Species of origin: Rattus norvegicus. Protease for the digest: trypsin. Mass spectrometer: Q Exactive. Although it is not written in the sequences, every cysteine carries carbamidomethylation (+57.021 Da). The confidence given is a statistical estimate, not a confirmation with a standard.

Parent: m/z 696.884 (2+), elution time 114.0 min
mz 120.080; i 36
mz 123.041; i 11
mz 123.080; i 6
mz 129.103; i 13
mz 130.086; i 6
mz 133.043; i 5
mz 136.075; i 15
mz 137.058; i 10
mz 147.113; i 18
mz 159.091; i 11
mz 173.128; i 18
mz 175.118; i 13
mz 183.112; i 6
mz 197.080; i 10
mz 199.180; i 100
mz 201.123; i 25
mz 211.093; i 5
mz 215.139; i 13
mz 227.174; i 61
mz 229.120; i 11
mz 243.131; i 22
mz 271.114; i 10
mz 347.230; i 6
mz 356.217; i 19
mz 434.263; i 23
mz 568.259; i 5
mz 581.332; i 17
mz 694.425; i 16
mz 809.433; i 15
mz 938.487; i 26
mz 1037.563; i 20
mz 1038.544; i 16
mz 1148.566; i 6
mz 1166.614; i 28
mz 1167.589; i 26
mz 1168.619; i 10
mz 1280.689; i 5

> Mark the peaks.
147.113: y1
347.230: y3
434.263: y4
581.332: y5
694.425: y6
809.433: y7
938.487: y8
1037.563: y9
1166.614: y10
227.174: b2
356.217: b3
129.103: y1-18
130.086: y1-17
1148.566: y10-18
199.180: a2
173.128: internal SL-28
183.112: internal SL-18
201.123: internal SL
229.120: internal EV
120.080: imm(F)

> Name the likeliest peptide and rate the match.
1. ILEVEDLFSSLK (99%)

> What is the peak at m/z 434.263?
m/z 434.263 is assigned as y4, that is, the last 4 residues (SSLK), charge 1+.

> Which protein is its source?
Protein PALS1 (Pals1, B4F7E7), residues 121 to 132.